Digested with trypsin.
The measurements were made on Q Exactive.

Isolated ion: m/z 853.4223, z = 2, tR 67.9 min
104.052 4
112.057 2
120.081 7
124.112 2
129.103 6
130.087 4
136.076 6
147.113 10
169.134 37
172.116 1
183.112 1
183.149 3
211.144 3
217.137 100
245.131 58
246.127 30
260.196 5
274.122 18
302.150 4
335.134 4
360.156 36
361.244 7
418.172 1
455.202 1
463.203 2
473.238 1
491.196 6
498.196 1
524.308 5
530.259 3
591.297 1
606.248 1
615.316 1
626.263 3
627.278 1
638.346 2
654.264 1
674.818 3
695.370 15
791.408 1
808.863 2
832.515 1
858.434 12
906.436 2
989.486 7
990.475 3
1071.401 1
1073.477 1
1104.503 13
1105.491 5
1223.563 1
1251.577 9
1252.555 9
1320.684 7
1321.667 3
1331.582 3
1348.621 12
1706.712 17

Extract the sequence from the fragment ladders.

Taking the precursor at m/z 853.4223 with its charge of 2+, we get a neutral mass of 1704.830 Da.

y ions in order from the C-terminus, measured from water plus a proton (19.018):
y1 147.113: +128.095 = K
y2 260.196: +113.083 = L/I
y3 361.244: +101.048 = T
y4 524.308: +163.064 = Y
y5 638.346: +114.038 = N
y6 695.370: +57.024 = G
y7 858.434: +163.064 = Y
y9 1104.503: +246.069 = a gap that may be D + M (this step gives no order)
y10 1251.577: +147.074 = F
y11 1348.621: +97.044 = P
The gap from the last y ion to the whole peptide (MH+) is 357.22, which corresponds to a gap (residues unknown)

What the steps support is {357.22}PF{246.069}YGNYTLK; they leave the rest open. I and L are not distinguished.

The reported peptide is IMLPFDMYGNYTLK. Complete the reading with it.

- IML: calculated 357.209, observed 357.22
- DM: calculated 246.067, observed 246.069
Peptide mass: 1704.826 Da (calculated).

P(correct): 99%
Peak annotations: M immonium (104.05), F immonium (120.08), y1-H2O (129.10), y1-NH3 (130.09), Y immonium (136.08), y1 (147.11), internal-LP-CO (183.15), internal-LP (211.14), a2 (217.14), b2 (245.13), y2 (260.20), internal-YGN (335.13), internal-PFD (360.16), y3 (361.24), internal-LPFD (473.24), internal-PFDM (491.20), internal-YGNY (498.20), y4 (524.31), y5 (638.35), y11^2+ (674.82), y6 (695.37), y7 (858.43), y9 (1104.50), y10 (1251.58), y11 (1348.62)